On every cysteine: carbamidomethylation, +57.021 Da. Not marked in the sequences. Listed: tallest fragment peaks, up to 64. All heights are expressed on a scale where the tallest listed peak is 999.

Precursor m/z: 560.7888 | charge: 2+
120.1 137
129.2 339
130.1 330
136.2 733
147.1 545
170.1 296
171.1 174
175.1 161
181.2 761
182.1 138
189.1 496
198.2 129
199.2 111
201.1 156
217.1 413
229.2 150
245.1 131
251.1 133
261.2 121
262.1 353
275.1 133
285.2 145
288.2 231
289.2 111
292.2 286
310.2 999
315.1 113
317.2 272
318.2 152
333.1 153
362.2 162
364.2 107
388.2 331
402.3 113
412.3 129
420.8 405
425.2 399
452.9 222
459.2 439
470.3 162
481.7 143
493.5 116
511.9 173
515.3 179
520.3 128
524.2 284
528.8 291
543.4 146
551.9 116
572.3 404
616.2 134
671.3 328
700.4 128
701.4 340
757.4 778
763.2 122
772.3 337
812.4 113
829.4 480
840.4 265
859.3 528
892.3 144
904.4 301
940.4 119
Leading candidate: SEM[Oxidation]GQLAAGLK
Match confidence: 99%
PTMs: oxidation on M3
Calculated mass: 1119.5594 Da
Matched intensity: 27%
Neutral mass: 1119.563 Da
Annotation: 147.1 y1 | 189.1 a2 | 217.1 b2 | 317.2 y3 | 364.2 b3 | 388.2 y4 | 452.9 y9^2 | 459.2 y5 | 551.9 parent-H2O^2 | 572.3 y6 | 700.4 y7 | 757.4 y8 | 904.4 y9

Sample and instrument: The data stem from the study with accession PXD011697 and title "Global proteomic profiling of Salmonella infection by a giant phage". Organism: Salmonella phage SPN3US. Experimental condition: material: cells; medium: M9CA medium with glucose. The digest was prepared with trypsin. Instrument = Orbitrap Fusion Lumos. Fragment m/z values are accurate only to about 0.5.